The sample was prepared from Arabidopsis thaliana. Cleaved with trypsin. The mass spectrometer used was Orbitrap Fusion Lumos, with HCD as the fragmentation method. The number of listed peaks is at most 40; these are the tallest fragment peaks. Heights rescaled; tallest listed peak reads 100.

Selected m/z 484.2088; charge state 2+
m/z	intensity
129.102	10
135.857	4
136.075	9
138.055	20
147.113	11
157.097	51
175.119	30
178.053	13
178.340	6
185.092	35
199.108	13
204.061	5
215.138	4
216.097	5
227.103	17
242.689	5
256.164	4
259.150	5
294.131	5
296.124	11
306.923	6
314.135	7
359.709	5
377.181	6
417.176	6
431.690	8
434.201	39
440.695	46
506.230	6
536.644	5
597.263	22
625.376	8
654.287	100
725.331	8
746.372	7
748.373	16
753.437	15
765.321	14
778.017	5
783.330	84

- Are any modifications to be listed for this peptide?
  Nope.

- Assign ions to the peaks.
  654.29 (y6), 783.33 (y7), 157.10 (a2), 440.70 (y8(2+)), 434.20 (y4), 185.09 (b2), 175.12 (y1), 597.26 (y5), 227.10 (PE internal), 765.32 (y7-H2O), 199.11 (PE-CO internal), 296.12 (b3-H2O), 136.08 (imm. Y), 431.69 (y8-H2O(2+)), 314.14 (b3), 377.18 (y3), 417.18 (y4-NH3)

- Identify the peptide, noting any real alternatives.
  SPEGYGSDR [0.99]

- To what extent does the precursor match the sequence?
  Referenced to the computed m/z of 484.2094, the error is -1.3 ppm.

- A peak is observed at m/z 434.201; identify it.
  m/z 434.201 corresponds to y4, i.e. the last 4 residues (GSDR), charge 1+.

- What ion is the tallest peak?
  m/z 654.287 is assigned as y6, that is, the last 6 residues (GYGSDR), charge 1+.

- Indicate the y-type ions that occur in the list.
  y1, y3, y4, y5, y6, y7 and y8.